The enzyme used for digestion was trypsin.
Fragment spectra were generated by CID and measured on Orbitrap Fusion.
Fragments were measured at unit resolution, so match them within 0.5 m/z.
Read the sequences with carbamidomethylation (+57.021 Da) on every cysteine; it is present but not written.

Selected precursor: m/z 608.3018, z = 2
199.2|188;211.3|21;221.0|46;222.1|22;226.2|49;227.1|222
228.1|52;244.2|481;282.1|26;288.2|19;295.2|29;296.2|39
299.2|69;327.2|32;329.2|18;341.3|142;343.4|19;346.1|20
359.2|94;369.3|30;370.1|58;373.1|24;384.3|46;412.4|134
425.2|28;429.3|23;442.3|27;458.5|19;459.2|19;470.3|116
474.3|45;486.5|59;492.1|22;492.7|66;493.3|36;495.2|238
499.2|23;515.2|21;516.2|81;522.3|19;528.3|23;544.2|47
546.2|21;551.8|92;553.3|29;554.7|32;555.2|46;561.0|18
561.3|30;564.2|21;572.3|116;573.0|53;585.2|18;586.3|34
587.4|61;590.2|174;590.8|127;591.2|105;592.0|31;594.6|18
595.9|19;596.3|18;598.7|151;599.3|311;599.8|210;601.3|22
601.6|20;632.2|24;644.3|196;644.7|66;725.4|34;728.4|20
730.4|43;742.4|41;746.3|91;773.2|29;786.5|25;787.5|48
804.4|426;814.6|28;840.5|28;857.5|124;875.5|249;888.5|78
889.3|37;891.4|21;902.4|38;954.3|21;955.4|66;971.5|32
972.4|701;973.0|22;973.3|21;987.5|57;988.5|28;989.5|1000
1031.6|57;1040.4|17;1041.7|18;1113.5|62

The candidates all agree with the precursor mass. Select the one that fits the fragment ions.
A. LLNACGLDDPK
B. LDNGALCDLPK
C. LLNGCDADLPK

The answer is LLNACGLDDPK, option A. Matching b and y ions: 17 for A, 7 for B and 9 for C.

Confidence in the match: 0.99
Peaks accounted for: y2 at 244.2 | y3 at 359.2 | y4 at 474.3 | y5 at 587.4 | y6 at 644.3 | y7 at 804.4 | y8 at 875.5 | y9 at 989.5 | y9²⁺ at 495.2 | y10²⁺ at 551.8 | b3 at 341.3 | b4 at 412.4 | b5 at 572.3 | b7 at 742.4 | b8 at 857.5 | b9 at 972.4 | y2-H2O at 226.2 | y7-H2O at 786.5 | y9-H2O at 971.5 | b5-NH3 at 555.2 | b7-NH3 at 725.4 | b8-NH3 at 840.5 | b9-NH3 at 955.4 | a2 at 199.2 | a4 at 384.3 | b2 or y2-NH3 at 227.1 | parent-H2O²⁺ at 599.3